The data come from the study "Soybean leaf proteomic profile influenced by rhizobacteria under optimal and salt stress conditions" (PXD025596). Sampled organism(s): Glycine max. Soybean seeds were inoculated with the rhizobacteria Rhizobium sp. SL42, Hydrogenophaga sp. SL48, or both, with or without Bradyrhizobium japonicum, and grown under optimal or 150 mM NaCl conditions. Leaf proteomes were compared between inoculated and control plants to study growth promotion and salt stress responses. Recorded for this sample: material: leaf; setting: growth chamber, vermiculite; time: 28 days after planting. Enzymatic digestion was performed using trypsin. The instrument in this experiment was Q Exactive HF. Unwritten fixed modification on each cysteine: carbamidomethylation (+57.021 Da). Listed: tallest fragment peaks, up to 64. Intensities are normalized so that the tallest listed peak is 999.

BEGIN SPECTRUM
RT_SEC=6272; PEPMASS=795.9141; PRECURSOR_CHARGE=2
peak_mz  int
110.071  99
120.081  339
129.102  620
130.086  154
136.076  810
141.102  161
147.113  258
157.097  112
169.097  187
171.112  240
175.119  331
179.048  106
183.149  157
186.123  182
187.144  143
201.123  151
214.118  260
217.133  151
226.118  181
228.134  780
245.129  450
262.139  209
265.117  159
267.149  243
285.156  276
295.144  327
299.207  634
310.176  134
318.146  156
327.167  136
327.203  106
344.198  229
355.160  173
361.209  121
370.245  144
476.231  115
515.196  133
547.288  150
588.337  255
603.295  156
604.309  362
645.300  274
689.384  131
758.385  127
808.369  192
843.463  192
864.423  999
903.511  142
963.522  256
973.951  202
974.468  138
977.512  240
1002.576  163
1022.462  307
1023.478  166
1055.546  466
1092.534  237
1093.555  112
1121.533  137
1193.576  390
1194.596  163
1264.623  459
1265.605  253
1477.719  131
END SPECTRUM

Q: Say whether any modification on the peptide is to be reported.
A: No, there is none to report.

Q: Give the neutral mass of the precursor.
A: Taking the proton mass 1.00728 off the m/z and then multiplying by 2 gives 1589.814 Da.

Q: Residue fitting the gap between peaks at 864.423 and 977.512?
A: Between the peaks lies a gap of 113.089, matching leucine or isoleucine (L/I), for which the residue mass is 113.084.

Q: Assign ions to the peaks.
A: y1 +K 147.113 | y2 +D 262.139 | y3 +V 361.209 | y4 +W 547.288 | y5 +G 604.309 | y7 +PY 864.423 | y8 +L 977.512 | y9 +D 1092.534 | y10 +T 1193.576 | y11 +A 1264.623 | y14 +GGV 1477.719 | b2 +IG 171.112 | b3 +G 228.134 | b4 +V 327.203 | y1-H2O 129.102 | y1-NH3 130.086 | a4 299.207 | internal-GGV 214.118 | internal-GGVA 285.156 | internal-PYG 318.146 | internal-PYGWV 603.295 | immonium Y 136.076

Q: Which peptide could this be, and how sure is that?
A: IGGVATDLPYGWVDK
How sure: high

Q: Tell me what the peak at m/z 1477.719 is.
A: The m/z 1477.719 peak is y14, meaning the last 14 residues (GGVATDLPYGWVDK), charge 1+.

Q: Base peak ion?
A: That's y7 at m/z 864.423, in other words the last 7 residues (PYGWVDK), charge 1+.

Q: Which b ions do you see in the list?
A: b2, b3 and b4.